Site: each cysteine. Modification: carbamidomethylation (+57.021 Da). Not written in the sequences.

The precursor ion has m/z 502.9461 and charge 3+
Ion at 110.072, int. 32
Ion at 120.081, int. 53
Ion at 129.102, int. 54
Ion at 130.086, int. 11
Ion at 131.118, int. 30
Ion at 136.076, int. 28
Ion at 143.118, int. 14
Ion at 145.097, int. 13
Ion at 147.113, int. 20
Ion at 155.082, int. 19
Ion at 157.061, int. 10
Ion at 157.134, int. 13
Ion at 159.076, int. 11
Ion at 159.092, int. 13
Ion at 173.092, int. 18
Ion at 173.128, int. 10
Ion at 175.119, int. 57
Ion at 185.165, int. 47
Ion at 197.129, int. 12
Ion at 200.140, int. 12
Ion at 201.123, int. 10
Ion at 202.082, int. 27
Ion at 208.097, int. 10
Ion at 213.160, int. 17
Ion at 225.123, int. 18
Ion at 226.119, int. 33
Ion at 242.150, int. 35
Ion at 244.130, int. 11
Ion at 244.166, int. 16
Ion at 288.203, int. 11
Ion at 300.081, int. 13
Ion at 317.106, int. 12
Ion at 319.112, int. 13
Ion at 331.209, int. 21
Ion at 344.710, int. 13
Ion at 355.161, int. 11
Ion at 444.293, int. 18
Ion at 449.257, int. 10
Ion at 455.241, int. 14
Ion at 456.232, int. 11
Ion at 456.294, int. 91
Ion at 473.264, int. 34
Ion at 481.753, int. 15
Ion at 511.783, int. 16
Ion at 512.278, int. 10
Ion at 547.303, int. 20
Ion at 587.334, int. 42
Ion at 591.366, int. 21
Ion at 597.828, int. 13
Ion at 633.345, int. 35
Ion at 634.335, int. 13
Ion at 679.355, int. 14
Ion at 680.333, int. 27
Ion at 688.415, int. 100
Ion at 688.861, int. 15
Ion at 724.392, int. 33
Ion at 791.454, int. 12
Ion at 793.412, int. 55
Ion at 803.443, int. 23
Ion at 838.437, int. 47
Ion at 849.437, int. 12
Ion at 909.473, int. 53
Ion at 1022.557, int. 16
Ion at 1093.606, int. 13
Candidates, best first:
* IQATALANHMPALR (confidence 0.99)
Modifications: none; Intensity explained: 40%; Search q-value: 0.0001; Protein match: PCI domain-containing protein (TGGT1_207770, A0A125YVW7); Species: Toxoplasma gondii; Observed mass: 1505.816 Da
Peak annotations:
imm(H)	110.072
y(1)	175.119
b(2)-NH3	225.123
int. ATA-H2O	226.119
b(2)	242.150
int. ATA	244.130
y(2)	288.203
y(8)(2+)	455.241
y(4)	456.294
y(9)(2+)	511.783
y(10)(2+)	547.303
y(5)	587.334
y(11)(2+)	597.828
y(12)(2+)	633.345
y(13)-NH3(2+)	688.861
y(6)	724.392
y(7)	838.437
y(8)	909.473
y(9)	1022.557
y(10)	1093.606

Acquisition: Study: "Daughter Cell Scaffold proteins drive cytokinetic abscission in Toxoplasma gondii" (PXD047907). Taxon: Toxoplasma gondii GT1. Enzyme used for proteolysis: trypsin. Data acquired on Q Exactive.